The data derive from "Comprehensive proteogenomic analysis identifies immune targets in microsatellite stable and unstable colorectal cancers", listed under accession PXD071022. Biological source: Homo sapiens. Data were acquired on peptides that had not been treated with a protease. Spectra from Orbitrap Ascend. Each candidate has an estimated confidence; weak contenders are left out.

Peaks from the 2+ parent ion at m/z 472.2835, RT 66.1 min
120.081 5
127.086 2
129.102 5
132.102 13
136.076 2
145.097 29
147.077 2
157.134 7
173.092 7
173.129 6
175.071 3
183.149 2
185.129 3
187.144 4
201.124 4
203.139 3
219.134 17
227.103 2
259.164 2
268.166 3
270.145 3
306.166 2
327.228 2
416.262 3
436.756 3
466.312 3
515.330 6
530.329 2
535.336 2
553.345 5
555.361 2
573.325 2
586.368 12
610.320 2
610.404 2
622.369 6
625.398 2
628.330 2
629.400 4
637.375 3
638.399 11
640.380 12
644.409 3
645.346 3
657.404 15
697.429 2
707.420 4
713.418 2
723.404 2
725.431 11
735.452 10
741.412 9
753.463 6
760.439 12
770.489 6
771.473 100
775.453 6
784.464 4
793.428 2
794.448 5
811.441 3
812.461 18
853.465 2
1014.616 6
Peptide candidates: {"TAPRVLSSL": "99%"}
PTMs: none
Formula: C41H74N12O13
Error: +2.8 ppm
Share of listed intensity explained: 59%
Bonds covered: 5 of 8
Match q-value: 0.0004
Source protein: WD repeat and SOCS box-containing protein 2 (WSB2, Q9NYS7)
Measured neutral mass: 942.552 Da
Assignments: {"y(1)": 132.10, "a(2)": 145.10, "int. SS-28": 147.08, "b(2)": 173.09, "int. SS": 175.07, "y(2)-18": 201.12, "y(2)": 219.13, "b(3)": 270.15, "y(3)": 306.17, "int. PRVL": 466.31, "int. PRVLS": 553.35, "a(6)": 610.40, "b(6)": 638.40, "int. PRVLSS": 640.38, "b(7)-18": 707.42, "b(7)": 725.43, "y(7)-18": 753.46, "y(7)": 771.47, "a(8)": 784.46, "b(8)-18": 794.45, "b(8)": 812.46}